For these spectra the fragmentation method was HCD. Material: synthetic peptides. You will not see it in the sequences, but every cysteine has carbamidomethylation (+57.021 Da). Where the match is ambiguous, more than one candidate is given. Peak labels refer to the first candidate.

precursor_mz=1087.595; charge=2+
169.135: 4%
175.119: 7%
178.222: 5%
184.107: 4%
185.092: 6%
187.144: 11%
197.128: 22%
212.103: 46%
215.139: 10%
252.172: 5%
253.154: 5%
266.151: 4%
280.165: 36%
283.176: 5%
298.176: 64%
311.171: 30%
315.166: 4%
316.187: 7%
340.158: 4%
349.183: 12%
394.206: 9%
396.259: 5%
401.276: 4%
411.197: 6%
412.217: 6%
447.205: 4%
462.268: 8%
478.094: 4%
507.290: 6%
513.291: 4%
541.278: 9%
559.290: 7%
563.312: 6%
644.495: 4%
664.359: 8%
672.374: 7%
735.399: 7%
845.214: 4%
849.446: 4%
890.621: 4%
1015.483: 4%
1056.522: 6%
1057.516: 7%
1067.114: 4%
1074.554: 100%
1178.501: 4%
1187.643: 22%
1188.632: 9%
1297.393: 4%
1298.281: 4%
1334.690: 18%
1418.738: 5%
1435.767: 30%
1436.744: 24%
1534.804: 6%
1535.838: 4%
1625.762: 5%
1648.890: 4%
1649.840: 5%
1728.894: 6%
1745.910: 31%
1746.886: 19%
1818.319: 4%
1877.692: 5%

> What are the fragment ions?
175.119: y1 +R, 349.183: y3 +SS, 462.268: y4 +I, 563.312: y5 +T, 664.359: y6 +T, 735.399: y7 +A, 849.446: y8 +N, 1074.554: y10 +PQ, 1187.643: y11 +L, 1334.690: y12 +F, 1435.767: y13 +T, 1534.804: y14 +V, 1648.890: y15 +N, 1745.910: y16 +P, 215.139: b2 +IT, 316.187: b3 +T, 1057.516: y10-17, 1418.738: y13-17, 1728.894: y16-17, 197.128: b2-18, 298.176: b3-18, 187.144: a2, 184.107: int PN-28, 212.103: int PN, 311.171: int PNV, 315.166: int NVT, 411.197: int PQNA, 412.217: int PNVT, 559.290: int PNVTF, 672.374: int PNVTFL

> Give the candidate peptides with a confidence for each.
ITTLPNVTFLPQNATTISSR
Est. probability: 99%
Competing matches: none in contention

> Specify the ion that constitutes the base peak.
That's y10 at m/z 1074.554, in other words the last 10 residues (PQNATTISSR), charge 1+.

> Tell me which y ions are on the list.
y1, y3, y4, y5, y6, y7, y8, y10, y11, y12, y13, y14, y15 and y16.

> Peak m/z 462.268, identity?
The peak at m/z 462.268 is the ion y4, which here means the last 4 residues (ISSR), charge 1+.

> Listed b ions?
b2 and b3.